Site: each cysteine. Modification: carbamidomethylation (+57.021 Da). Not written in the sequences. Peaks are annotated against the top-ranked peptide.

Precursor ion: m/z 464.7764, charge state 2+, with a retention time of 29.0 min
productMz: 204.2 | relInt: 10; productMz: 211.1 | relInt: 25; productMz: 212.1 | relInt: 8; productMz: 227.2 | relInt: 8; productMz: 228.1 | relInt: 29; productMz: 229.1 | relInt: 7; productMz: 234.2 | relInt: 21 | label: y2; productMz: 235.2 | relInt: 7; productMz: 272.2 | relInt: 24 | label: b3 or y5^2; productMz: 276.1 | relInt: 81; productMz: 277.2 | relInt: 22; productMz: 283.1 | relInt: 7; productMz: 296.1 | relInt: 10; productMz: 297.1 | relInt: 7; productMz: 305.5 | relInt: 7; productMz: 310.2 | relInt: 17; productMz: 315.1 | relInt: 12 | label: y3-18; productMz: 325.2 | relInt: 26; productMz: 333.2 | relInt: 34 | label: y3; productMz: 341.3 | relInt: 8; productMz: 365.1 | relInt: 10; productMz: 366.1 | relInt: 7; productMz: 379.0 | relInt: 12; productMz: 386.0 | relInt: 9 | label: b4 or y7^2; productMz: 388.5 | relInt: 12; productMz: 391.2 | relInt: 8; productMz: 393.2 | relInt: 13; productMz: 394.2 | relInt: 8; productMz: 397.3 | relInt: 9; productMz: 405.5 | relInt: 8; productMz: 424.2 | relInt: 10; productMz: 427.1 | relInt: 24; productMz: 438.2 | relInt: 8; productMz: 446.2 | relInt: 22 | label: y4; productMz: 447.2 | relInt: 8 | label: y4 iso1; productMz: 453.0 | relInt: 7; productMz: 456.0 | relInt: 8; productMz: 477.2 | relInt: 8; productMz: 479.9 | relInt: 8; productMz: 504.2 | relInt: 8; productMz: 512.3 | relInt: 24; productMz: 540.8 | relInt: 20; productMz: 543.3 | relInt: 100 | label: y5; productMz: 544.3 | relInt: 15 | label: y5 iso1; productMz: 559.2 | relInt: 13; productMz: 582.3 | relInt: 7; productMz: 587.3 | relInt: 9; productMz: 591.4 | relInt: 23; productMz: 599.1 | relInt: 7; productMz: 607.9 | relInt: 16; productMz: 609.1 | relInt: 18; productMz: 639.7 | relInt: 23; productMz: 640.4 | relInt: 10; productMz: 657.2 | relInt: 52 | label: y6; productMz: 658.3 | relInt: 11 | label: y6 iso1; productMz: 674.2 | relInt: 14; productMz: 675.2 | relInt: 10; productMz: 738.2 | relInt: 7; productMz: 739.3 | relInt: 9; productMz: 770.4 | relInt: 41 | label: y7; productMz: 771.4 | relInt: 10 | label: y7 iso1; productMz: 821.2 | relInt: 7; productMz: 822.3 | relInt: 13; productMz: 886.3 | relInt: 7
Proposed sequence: SALNPIVSK
Posterior probability: 99%
Chemical formula: C41H73N11O13
Calculated monoisotopic mass: 927.5389 Da
Explained intensity: 35%
Bonds covered: 6 of 8
Protein: Uncharacterized HTH-type transcriptional regulator YerO (yerO, O31500)
Precursor neutral mass: 927.538 Da

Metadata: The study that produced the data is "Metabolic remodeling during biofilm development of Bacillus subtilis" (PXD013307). The sample comes from Bacillus subtilis subsp. subtilis NCIB 3610 = ATCC 6051 = DSM 10. Recorded for this sample: strain: NCIB 3610; material: pellicle biofilm cells; time: 28 h. The protease here was trypsin. Fragmentation technique: HCD. Fragment m/z values are accurate only to about 0.5.